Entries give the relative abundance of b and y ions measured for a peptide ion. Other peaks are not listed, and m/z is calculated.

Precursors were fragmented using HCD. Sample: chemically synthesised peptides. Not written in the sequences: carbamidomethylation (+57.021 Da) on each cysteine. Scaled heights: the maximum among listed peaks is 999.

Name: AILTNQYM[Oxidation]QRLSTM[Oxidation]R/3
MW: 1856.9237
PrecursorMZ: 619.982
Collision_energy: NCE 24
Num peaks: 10
185.128 270 b2
298.213 110 b3
399.260 50 b4
454.243 10 y7(2+)
527.760 80 y8(2+)
609.292 160 y9(2+)
673.321 150 y10(2+)
730.343 430 y11(2+)
780.867 829 y12(2+)
837.409 999 y13(2+)

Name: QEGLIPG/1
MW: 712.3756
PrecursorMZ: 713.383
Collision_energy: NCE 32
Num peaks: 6
173.092 220 y2
258.108 220 b2
286.176 70 y3
315.130 410 b3
428.214 999 b4
541.298 220 b5

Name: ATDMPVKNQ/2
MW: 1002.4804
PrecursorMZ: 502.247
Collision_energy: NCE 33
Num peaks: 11
147.076 60 y1
173.092 150 b2
261.119 120 y2
288.119 729 b3
293.171 190 y5(2+)
372.191 70 b7(2+)
389.214 380 y3
488.283 100 y4
585.336 999 y5
716.376 140 y6
831.403 110 y7

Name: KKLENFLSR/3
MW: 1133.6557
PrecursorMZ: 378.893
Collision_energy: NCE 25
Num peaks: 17
129.102 60 b2(2+)
175.119 110 y1
188.121 60 y3(2+)
257.197 20 b2
261.655 110 y4(2+)
262.151 809 y2
307.187 20 b5(2+)
318.677 10 y5(2+)
370.281 20 b3
375.235 999 y3
380.721 40 b6(2+)
499.324 50 b4
503.788 80 y8(2+)
522.303 210 y4
613.367 30 b5
636.346 30 y5
760.435 30 b6

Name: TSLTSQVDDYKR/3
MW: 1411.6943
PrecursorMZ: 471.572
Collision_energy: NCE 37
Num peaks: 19
175.119 490 y1
189.087 460 b2
233.642 140 y3(2+)
291.156 40 y4(2+)
302.171 60 b3
303.214 140 y2
348.669 40 y5(2+)
398.203 80 y6(2+)
403.219 30 b4
462.233 60 y7(2+)
466.277 629 y3
505.749 140 y8(2+)
556.273 100 y9(2+)
581.304 579 y4
696.331 999 y5
795.400 959 y6
923.458 250 y7
1010.490 430 y8
1111.538 160 y9

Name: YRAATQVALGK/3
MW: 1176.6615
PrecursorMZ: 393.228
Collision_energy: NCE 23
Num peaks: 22
147.113 60 y1
194.631 50 y4(2+)
204.134 350 y2
231.627 20 b4(2+)
244.166 80 y5(2+)
282.150 120 b5(2+)
308.195 30 y6(2+)
317.218 350 y3
320.172 40 b2
346.180 200 b6(2+)
358.719 20 y7(2+)
388.255 999 y4
391.209 70 b3
395.714 80 b7(2+)
431.233 20 b8(2+)
462.246 280 b4
487.324 629 y5
563.294 180 b5
615.382 70 y6
691.352 380 b6
790.421 30 b7
861.458 10 b8